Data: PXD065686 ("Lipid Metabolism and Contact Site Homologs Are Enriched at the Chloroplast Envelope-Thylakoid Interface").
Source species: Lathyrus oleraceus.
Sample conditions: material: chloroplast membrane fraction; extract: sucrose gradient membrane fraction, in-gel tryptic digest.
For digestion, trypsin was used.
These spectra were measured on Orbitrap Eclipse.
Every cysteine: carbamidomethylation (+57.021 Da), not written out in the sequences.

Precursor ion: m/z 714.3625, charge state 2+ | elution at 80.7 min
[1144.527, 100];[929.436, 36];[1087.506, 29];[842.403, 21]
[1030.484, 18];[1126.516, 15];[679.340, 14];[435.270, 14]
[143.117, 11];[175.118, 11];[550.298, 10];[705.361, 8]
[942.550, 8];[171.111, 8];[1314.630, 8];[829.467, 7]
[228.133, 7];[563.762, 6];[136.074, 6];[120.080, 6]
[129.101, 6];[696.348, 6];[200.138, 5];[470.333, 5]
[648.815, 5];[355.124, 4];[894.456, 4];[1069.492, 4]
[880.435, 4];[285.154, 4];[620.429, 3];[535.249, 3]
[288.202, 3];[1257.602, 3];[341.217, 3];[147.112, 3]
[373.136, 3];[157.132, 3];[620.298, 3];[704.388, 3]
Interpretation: LGIGGTSYEDFIR - near certain, 99%
Formula: C64H98N16O21
Error: +0.8 ppm
Intensity explained: 85%
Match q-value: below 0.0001
Neutral mass: 1426.710 Da
Residues whose order the peaks leave open: none
Fragment annotation: 120.080 -> F immonium | 136.074 -> Y immonium | 143.117 -> a_2 | 171.111 -> b_2 | 175.118 -> y_1 | 228.133 -> internal GIG | 285.154 -> internal GIGG | 288.202 -> y_2 | 341.217 -> b_4 | 435.270 -> y_3 | 535.249 -> y_9-H2O²⁺ | 550.298 -> y_4 | 563.762 -> y_10-H2O²⁺ | 620.298 -> y_11-H2O²⁺ | 648.815 -> y_12-H2O²⁺ | 679.340 -> y_5 | 705.361 -> p-H2O²⁺ | 842.403 -> y_6 | 929.436 -> y_7 | 1030.484 -> y_8 | 1069.492 -> y_9-H2O | 1087.506 -> y_9 | 1126.516 -> y_10-H2O | 1144.527 -> y_10 | 1257.602 -> y_11 | 1314.630 -> y_12